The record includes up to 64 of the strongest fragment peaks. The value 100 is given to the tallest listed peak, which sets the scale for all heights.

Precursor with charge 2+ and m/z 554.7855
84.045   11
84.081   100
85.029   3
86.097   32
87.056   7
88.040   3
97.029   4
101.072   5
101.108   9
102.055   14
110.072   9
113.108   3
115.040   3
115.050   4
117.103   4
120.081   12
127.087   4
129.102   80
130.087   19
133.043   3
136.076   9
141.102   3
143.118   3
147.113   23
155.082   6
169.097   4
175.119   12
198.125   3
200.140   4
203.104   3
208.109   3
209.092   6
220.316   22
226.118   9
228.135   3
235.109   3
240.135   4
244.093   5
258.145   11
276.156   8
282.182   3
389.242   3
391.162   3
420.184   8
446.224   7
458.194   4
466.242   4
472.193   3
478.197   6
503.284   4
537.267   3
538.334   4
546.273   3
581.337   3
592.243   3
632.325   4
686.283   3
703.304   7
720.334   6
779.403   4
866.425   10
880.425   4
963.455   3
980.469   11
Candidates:
- KNSFENIEK 99%
PTMs: none
Molecular formula: C48H77N13O17
Monoisotopic mass: 1107.5560 Da
Bonds covered: 7 of 8
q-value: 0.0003
Protein match: Ras-related protein Rab-11A (PF3D7_1320600, Q76NM4)
Protein positions: 97-105
Protein's organism: Plasmodium falciparum
Order taken from the database: S3-F4
Labelled peaks: 147.11: y_1; 276.16: y_2; 389.24: y_3; 503.28: y_4; 632.33: y_5; 866.43: y_7; 980.47: y_8; 720.33: b_6; 129.10: y_1-H2O; 130.09: y_1-NH3; 258.15: y_2-H2O; 226.12: b_2-NH3; 703.30: b_6-NH3; 101.11: a_1; 546.27: parent-NH3++; 391.16: internal FEN; 478.20: internal NSFE; 84.05: immonium E-H2O; 84.08: immonium K-NH3; 86.10: immonium L/I; 87.06: immonium N; 102.06: immonium E; 120.08: immonium F

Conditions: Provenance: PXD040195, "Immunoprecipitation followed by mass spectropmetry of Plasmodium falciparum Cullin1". Taxonomy: Plasmodium falciparum 3D7. Immunoprecipitation–mass spectrometry was used to identify interacting partners of Plasmodium falciparum cullin-1. GFP-Trap pull-downs from parasites expressing endogenously GFP-tagged PfCullin-1 were compared with pull-downs from a GFP-expressing control line, in three independent experiments. Recorded for this sample: material: parasite lysate (asexual erythrocytic stages); genotype: GFP-expressing control; treatment: GFP-Trap immunoprecipitation; time: asynchronous culture; medium: RPMI 1640-albumax with human erythrocytes; extract: GFP-Trap eluate, in-gel tryptic digest. Enzymatic digestion was performed using trypsin. Mass spectrometer: Q Exactive HF. Fragmentation method: HCD.